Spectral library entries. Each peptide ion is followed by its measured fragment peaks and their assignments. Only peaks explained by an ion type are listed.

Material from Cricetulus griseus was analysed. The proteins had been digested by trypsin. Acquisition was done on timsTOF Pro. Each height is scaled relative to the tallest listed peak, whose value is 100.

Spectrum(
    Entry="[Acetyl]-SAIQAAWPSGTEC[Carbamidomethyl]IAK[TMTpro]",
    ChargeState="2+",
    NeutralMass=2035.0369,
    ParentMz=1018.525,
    data={159.093: (12, "Imm-W"), 200.104: (5, "int QA"), 242.150: (3, "int IQ"), 271.142: (2, "int QAA"), 286.176: (6, "a3"), 314.170: (8, "b3"), 424.221: (2, "b4-H2O"), 442.229: (32, "b4"), 451.324: (5, "y1"), 495.262: (2, "b5-H2O"), 513.266: (73, "b5"), 522.358: (15, "y2"), 584.302: (54, "b6"), 635.448: (4, "y3"), 770.386: (15, "b7"), 778.451: (3, "y4-NH3"), 795.470: (9, "y4"), 797.910: (2, "y12^2"), 906.500: (2, "y5-H2O"), 924.516: (6, "y5"), 1169.614: (2, "y8"), 1248.641: (7, "y9-H2O"), 1266.667: (100, "y9"), 1435.740: (5, "y10-NH3"), 1452.761: (32, "y10")}
)
Est. probability: 0.99